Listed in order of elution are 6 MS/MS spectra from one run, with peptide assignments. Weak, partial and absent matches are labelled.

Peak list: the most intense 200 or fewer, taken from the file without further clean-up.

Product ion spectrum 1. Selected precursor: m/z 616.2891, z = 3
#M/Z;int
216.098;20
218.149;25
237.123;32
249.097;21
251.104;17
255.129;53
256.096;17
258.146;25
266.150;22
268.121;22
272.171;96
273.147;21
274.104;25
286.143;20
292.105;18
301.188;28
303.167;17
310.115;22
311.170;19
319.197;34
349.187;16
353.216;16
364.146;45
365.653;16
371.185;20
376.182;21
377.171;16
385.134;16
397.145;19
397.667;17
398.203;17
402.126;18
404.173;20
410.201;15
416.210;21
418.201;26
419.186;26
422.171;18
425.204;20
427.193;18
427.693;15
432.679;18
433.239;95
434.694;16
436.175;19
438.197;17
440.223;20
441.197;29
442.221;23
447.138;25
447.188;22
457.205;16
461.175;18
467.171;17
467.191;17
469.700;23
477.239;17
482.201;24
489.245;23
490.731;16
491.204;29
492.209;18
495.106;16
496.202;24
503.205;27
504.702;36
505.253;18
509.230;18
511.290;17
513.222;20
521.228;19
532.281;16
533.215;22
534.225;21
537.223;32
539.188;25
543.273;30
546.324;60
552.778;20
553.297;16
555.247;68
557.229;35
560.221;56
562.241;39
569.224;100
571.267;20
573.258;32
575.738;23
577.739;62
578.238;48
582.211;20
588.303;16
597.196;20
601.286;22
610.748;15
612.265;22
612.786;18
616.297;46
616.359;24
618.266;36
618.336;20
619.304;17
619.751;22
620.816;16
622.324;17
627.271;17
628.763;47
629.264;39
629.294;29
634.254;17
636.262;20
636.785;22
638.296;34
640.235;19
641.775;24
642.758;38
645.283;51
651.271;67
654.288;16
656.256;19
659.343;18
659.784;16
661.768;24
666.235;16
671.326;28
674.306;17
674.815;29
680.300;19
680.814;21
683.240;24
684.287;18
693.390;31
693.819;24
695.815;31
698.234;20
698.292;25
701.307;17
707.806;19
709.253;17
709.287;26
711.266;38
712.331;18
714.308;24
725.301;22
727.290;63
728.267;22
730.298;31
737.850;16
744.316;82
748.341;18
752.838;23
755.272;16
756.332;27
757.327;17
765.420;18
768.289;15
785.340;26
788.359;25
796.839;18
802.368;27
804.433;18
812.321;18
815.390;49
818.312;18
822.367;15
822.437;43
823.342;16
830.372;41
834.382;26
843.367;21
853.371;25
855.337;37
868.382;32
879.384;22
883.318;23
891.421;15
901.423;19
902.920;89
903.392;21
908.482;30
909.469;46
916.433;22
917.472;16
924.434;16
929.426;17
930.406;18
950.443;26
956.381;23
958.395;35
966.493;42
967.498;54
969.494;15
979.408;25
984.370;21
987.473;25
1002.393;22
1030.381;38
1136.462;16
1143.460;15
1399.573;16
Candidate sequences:
1. (+42.01)-KTANDGDHGSEFLNTAK (80%)
2. something else (20%)
Peak assignments: 216.10 is int(NT), 218.15 is y_2, 255.13 is b_2-NH3, 274.10 is int(GSE), 301.19 is y_3-H2O, 310.12 is int(GDH), 319.20 is y_3, 364.15 is b_7-NH3(2+), 397.15 is int(DHGS), 402.13 is int(NDGD), 416.21 is y_4-NH3, 432.68 is b_8-NH3(2+), 433.24 is y_4, 441.20 is b_8(2+), 469.70 is b_9(2+), 504.70 is b_10-NH3(2+), 513.22 is b_10(2+), 543.27 is y_10-H2O(2+), 546.32 is y_5, 555.25 is b_5-NH3, 569.22 is b_11-NH3(2+), 577.74 is b_11(2+), 578.24 is b_11(2+)+i, 601.29 is y_11-NH3(2+), 612.27 is b_6-NH3, 629.29 is b_6, 638.30 is y_12(2+), 642.76 is b_12-NH3(2+), 651.27 is b_12(2+), 693.39 is y_6, 695.82 is y_13(2+), 707.81 is b_13(2+), 727.29 is b_7-NH3, 744.32 is b_7, 752.84 is y_14(2+), 756.33 is b_14-NH3(2+), 788.36 is y_15(2+), 804.43 is y_7-H2O, 822.44 is y_7, 830.37 is y_16-NH3(2+), 909.47 is y_8, 966.49 is y_9, 1136.46 is b_11-H2O

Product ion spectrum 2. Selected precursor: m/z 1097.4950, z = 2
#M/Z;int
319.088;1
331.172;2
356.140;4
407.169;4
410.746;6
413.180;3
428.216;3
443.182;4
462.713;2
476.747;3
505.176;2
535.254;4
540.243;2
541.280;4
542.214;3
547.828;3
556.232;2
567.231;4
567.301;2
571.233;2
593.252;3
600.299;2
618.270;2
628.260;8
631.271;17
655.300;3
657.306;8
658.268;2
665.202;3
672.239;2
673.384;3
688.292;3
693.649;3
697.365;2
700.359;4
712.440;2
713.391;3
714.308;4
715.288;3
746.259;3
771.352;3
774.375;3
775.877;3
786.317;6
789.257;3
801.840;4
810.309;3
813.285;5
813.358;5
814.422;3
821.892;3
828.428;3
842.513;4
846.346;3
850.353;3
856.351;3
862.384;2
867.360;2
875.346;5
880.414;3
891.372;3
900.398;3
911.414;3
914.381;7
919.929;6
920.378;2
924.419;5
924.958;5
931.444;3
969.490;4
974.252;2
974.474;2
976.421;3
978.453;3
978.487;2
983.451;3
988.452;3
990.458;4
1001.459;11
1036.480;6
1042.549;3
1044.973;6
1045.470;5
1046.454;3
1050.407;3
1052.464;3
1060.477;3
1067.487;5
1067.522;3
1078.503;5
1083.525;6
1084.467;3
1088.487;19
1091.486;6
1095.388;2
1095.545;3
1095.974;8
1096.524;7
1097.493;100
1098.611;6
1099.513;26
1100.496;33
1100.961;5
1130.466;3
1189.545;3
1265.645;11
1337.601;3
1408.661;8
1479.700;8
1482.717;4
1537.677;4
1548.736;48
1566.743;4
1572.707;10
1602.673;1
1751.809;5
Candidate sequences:
1. LLEGEDAHLSSQQASGQSYSS (99%)
Peak assignments: 356.14 is y_3, 443.18 is y_4, 571.23 is y_5, 628.26 is y_6, 657.31 is b_6, 715.29 is y_7, 786.32 is y_8, 891.37 is y_17(2+), 911.41 is b_18-NH3(2+), 914.38 is y_9, 919.93 is b_18(2+), 978.49 is b_9, 1001.46 is b_19(2+), 1044.97 is b_20(2+), 1045.47 is b_20(2+)+i, 1088.49 is p-H2O(2+), 1097.49 is p(2+), 1408.66 is b_13, 1479.70 is b_14, 1537.68 is y_15, 1548.74 is b_15-H2O, 1566.74 is b_15, 1751.81 is b_17

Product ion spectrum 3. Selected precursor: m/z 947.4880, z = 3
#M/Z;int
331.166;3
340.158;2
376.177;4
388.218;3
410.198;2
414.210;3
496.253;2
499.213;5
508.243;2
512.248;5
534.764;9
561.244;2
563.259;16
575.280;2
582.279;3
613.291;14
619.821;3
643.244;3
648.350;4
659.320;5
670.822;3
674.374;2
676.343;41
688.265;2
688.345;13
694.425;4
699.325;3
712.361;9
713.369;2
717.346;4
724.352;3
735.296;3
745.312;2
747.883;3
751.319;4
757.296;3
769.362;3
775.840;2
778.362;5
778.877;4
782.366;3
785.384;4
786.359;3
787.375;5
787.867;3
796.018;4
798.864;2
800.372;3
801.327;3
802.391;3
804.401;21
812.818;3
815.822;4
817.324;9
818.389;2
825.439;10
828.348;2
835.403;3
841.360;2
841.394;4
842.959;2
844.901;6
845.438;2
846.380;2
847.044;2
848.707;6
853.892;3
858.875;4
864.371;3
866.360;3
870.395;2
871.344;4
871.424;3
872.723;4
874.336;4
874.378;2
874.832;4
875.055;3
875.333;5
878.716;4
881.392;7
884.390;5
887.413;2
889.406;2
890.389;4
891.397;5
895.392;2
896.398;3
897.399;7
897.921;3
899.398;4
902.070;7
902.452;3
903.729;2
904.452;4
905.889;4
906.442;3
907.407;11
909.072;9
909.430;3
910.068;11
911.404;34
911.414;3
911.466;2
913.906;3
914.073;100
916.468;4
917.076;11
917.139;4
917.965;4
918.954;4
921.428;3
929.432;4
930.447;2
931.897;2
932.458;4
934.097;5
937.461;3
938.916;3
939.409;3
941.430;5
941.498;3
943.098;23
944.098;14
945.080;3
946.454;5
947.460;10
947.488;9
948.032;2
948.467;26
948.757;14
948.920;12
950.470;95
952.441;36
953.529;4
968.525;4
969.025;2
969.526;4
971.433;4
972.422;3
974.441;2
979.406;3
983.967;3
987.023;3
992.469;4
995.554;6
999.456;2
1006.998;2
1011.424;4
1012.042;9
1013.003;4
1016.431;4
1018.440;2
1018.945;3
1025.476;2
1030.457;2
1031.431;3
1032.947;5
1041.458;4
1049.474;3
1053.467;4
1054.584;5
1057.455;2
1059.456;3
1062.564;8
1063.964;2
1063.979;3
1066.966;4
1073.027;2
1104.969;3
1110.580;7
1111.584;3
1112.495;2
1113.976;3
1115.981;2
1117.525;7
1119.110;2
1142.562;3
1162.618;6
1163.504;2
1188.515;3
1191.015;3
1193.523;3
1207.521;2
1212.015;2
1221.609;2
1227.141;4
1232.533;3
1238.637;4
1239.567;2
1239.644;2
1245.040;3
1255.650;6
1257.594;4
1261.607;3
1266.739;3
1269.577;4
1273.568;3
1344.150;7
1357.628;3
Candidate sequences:
1. ASATGESLTSEQQNGLLVTTASPHSLLK (90%)
Peak assignments: 499.21 is b_6-H2O, 694.43 is y_6, 699.33 is b_8-H2O, 717.35 is b_8, 800.37 is b_9-H2O, 818.39 is b_9, 887.41 is b_10-H2O, 947.49 is p(3+), 953.53 is y_9, 968.53 is y_18(2+), 969.03 is y_18(2+)+i, 969.53 is y_18(2+)+2i, 1012.04 is y_19(2+), 1054.58 is y_10, 1062.56 is y_20(2+), 1110.58 is y_21-NH3(2+), 1119.11 is y_21(2+), 1162.62 is y_22(2+), 1227.14 is y_23(2+), 1255.65 is y_24(2+), 1266.74 is y_12

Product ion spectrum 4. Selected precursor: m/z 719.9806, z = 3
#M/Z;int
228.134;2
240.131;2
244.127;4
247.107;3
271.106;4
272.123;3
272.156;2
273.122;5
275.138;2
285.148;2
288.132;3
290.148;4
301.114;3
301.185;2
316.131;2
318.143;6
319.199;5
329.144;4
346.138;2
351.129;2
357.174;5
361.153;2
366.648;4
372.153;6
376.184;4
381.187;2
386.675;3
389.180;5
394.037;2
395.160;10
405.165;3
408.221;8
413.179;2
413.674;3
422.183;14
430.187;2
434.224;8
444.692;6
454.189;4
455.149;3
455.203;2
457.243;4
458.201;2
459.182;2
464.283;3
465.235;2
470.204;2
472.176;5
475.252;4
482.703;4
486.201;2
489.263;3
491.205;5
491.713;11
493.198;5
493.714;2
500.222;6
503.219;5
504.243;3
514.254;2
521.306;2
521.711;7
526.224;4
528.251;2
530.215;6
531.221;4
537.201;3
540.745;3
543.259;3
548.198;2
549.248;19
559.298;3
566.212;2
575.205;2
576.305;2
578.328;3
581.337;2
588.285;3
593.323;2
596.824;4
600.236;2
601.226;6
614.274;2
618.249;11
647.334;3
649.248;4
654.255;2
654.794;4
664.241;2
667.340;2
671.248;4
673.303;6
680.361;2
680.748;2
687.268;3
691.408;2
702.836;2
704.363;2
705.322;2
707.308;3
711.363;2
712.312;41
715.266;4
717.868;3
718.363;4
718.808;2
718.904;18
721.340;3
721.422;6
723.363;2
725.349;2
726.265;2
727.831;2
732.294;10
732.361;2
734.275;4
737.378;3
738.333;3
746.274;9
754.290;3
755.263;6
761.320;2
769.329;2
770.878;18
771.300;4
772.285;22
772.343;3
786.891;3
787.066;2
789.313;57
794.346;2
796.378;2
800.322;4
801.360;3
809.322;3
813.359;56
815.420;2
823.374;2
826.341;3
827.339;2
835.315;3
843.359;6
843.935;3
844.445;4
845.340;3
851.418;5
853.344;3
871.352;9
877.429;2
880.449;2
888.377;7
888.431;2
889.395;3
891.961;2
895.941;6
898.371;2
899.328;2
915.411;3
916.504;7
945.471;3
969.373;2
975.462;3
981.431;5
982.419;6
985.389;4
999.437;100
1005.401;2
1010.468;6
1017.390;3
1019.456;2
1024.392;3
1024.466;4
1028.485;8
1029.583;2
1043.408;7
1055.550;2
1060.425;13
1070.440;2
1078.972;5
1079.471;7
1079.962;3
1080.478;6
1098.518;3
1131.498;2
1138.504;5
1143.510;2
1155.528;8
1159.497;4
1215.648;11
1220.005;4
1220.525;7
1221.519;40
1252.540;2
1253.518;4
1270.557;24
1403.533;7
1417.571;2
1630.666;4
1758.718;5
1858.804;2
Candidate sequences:
1. (+26.02)-QYANDNGVDGVWTYDDATK (85%)
2. something else (15%)
Peak assignments: 272.12 is int(GVD), 288.13 is int(WT), 290.15 is a_2, 301.11 is b_2-NH3, 301.19 is y_3-H2O, 318.14 is b_2, 319.20 is y_3, 329.14 is int(GVDG), 372.15 is b_3-NH3, 389.18 is b_3, 434.22 is y_4, 458.20 is int(DGVW), 486.20 is b_4-NH3, 491.71 is y_8-NH3(2+), 500.22 is y_8(2+), 503.22 is b_4, 540.75 is y_9-H2O(2+), 549.25 is y_5, 600.24 is b_5-H2O, 601.23 is b_5-NH3, 618.25 is b_5, 712.31 is y_6, 715.27 is b_6-NH3, 732.29 is b_6, 761.32 is a_7, 771.30 is b_7-H2O, 772.29 is b_7-NH3, 789.31 is b_7, 813.36 is y_7, 871.35 is b_8-NH3, 888.38 is b_8, 981.43 is y_8-H2O, 982.42 is y_8-NH3, 985.39 is b_9-H2O, 999.44 is y_8, 1043.41 is b_10-NH3, 1060.43 is b_10, 1079.47 is p(2+), 1131.50 is a_11, 1138.50 is y_10-NH3, 1155.53 is y_10, 1159.50 is b_11, 1252.54 is y_11-H2O, 1253.52 is y_11-NH3, 1270.56 is y_11

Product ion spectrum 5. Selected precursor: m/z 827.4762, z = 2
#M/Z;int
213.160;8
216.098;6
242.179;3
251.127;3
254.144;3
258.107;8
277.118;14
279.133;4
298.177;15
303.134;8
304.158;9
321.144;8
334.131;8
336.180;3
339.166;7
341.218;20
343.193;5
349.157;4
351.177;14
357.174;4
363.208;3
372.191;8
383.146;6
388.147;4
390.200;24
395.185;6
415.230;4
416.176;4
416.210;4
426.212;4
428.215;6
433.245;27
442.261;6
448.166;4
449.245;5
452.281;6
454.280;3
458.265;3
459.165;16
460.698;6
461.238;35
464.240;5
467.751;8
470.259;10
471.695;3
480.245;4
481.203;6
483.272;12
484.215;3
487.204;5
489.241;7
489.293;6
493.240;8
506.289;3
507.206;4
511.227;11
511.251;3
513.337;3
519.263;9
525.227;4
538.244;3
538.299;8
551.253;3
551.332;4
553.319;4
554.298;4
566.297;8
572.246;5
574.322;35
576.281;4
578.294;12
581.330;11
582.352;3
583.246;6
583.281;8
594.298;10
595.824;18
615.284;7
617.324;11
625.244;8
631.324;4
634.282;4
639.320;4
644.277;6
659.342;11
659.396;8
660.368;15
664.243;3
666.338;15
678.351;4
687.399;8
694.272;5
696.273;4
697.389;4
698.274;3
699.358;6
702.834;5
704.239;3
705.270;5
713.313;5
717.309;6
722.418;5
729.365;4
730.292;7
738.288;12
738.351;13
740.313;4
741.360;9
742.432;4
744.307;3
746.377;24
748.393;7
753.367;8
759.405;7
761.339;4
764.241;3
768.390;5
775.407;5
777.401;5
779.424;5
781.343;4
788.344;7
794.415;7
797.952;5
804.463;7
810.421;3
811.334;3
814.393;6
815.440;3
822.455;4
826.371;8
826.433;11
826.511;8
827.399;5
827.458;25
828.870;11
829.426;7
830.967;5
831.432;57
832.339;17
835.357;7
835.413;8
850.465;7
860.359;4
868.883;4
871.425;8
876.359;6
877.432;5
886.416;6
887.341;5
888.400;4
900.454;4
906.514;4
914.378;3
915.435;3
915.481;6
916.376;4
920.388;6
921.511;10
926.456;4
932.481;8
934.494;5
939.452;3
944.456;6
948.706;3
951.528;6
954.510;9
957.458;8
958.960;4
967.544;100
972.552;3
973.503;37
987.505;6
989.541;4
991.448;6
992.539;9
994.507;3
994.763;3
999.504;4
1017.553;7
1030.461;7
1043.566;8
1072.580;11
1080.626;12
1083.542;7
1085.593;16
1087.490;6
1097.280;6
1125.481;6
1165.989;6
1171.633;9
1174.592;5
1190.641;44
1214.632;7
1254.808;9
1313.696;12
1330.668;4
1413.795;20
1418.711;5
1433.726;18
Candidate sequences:
1. (+26.02)-TLGYLIPGFLHLQR (40%)
2. something else (60%)
Peak assignments: 213.16 is a_2, 298.18 is b_3, 433.25 is a_4, 461.24 is b_4, 553.32 is y_4, 574.32 is b_5, 687.40 is b_6, 967.54 is y_8, 1080.63 is y_9, 1413.80 is y_12

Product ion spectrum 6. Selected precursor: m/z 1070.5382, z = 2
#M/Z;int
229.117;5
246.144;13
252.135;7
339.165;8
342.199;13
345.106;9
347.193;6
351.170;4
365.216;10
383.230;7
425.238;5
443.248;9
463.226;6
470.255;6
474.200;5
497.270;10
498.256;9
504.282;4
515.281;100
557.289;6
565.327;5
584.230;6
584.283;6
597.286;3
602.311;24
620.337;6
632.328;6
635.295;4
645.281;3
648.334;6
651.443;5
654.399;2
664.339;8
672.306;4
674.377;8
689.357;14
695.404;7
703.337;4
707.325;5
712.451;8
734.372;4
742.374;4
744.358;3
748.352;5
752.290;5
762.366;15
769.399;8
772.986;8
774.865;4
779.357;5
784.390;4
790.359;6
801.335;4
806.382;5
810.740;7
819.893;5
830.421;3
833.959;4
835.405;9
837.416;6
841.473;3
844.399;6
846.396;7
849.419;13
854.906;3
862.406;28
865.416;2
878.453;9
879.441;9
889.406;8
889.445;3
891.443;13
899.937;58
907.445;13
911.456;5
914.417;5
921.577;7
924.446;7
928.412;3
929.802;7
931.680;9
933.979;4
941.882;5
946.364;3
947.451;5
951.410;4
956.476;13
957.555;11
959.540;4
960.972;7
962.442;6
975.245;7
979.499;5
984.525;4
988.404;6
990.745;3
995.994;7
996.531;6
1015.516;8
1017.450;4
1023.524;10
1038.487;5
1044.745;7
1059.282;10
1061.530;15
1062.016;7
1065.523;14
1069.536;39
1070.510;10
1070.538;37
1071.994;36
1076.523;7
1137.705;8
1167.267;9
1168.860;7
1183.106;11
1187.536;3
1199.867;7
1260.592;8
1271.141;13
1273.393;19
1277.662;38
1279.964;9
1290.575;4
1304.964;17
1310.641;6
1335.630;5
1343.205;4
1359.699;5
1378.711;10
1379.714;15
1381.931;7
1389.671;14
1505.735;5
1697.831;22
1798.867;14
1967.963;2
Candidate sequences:
1. DLITN(+0.98)GFTPNWSTYAALVR (60%)
2. something else (40%)
Peak assignments: 229.12 is b_2, 342.20 is b_3, 425.24 is b_4-H2O, 443.25 is b_4, 597.29 is b_6-H2O, 734.37 is a_7, 744.36 is b_7-H2O, 762.37 is b_7, 846.40 is b_8-NH3, 849.42 is y_15(2+), 891.44 is y_16-NH3(2+), 899.94 is y_16(2+), 956.48 is y_17(2+), 1061.53 is p-H2O(2+), 1062.02 is p-NH3(2+), 1070.54 is p(2+), 1260.59 is b_11, 1277.66 is y_11, 1378.71 is y_12, 1379.71 is y_12+i, 1697.83 is y_15, 1798.87 is y_16

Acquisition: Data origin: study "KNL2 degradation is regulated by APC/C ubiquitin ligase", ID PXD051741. The origin of the sample is Arabidopsis thaliana. Experimental condition: extract: IgG bead affinity purification, in-gel tryptic digest. For digestion, trypsin was used. The data come from maXis.